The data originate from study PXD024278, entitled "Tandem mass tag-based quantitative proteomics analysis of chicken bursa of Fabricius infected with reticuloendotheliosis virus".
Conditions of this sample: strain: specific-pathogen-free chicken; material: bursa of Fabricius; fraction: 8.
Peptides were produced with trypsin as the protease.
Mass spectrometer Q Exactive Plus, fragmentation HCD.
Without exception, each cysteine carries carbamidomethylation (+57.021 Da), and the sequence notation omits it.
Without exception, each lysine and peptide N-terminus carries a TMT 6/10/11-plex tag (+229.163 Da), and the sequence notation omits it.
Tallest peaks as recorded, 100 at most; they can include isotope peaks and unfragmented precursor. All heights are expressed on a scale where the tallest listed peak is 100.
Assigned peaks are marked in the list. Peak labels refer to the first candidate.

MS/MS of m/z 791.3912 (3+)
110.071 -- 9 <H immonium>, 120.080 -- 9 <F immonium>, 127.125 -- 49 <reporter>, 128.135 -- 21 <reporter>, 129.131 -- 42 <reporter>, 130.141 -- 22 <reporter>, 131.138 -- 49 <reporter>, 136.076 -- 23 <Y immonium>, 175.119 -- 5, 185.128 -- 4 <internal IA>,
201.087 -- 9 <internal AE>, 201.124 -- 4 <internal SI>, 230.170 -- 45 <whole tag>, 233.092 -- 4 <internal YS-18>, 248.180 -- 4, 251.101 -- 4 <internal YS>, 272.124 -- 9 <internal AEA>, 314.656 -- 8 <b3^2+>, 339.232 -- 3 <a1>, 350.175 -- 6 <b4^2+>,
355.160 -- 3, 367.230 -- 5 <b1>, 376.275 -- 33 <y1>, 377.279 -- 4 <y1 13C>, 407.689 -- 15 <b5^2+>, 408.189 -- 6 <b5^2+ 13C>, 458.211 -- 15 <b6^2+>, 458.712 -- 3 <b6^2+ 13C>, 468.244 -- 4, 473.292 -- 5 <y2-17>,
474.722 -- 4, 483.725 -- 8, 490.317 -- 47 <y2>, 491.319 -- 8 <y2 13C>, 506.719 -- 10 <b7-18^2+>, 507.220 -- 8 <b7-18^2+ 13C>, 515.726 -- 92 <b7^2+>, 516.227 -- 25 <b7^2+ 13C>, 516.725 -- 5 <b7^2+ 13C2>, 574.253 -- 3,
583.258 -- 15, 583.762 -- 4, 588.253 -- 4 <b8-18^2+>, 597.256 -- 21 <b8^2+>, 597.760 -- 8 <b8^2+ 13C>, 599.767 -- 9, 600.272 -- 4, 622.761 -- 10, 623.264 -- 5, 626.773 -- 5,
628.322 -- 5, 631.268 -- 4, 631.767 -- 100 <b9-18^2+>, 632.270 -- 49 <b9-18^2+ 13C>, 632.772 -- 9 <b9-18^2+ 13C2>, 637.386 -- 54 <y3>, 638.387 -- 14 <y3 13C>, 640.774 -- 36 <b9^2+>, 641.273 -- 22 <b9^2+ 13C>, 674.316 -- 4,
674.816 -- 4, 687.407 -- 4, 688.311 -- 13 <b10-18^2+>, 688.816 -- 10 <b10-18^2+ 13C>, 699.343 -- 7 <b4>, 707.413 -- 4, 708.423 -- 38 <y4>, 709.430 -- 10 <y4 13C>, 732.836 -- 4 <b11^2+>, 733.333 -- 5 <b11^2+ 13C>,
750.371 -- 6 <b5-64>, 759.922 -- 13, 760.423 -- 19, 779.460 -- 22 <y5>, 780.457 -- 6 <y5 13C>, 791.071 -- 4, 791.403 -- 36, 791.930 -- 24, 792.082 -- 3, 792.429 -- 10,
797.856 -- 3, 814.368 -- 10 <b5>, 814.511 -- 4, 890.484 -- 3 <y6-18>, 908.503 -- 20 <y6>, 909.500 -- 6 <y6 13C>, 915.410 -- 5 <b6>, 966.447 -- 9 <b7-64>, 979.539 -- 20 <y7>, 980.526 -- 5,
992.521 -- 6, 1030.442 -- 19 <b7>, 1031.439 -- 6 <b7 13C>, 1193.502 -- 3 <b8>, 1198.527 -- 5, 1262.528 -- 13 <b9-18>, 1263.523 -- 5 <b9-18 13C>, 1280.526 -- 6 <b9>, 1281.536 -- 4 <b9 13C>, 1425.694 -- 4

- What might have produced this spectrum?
  HM(ox)NADTDYSIAEAAFNK, high

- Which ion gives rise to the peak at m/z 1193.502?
  m/z 1193.502: b8, the first 8 residues (HMNADTDY), charge 1+.

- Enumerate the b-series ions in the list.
  b1, b3, b4, b5, b6, b7, b8, b9 and b11.

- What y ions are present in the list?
  y1, y2, y3, y4, y5, y6 and y7.